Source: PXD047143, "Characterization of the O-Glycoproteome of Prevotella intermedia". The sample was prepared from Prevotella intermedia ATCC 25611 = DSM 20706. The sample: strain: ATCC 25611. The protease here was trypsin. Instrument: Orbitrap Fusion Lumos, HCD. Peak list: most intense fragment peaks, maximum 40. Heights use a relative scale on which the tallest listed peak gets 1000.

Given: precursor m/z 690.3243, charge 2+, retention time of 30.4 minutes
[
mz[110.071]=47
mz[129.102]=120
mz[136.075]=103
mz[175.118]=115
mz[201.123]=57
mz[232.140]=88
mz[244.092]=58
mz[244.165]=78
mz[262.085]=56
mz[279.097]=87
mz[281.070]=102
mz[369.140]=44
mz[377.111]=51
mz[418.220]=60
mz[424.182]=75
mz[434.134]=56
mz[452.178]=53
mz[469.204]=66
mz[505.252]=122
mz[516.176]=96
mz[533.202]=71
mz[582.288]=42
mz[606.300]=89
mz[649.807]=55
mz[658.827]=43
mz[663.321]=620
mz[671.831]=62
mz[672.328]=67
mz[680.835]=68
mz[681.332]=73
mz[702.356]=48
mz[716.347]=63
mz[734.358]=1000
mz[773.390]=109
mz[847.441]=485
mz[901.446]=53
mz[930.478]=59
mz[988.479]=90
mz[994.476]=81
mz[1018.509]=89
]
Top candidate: VGDNM[Oxidation]IAGTSWGR
P(correct): 99%
Calculated mass: 1378.6299 Da
Protein's organism: Prevotella intermedia
Identified fragments:
mz,ion
175.118,y1
232.140,y2
418.220,y3
505.252,y4
606.300,y5
663.321,y6
734.358,y7
847.441,y8
994.476,y9
533.202,b5
716.347,y7-H2O
930.478,y9-CH4SO
369.140,b4-NH3
469.204,b5-CH4SO
516.176,b5-NH3
582.288,b6-CH4SO
129.102,a2
262.085,NM[Oxidation] internal
377.111,DNM[Oxidation] internal
434.134,GDNM[Oxidation] internal
Likely interfering peptide: YDLSQAENNAVR/2 at m/z 690.33, with b2 279.097, y6 702.356, y7 773.390, y8 901.446, y9 988.479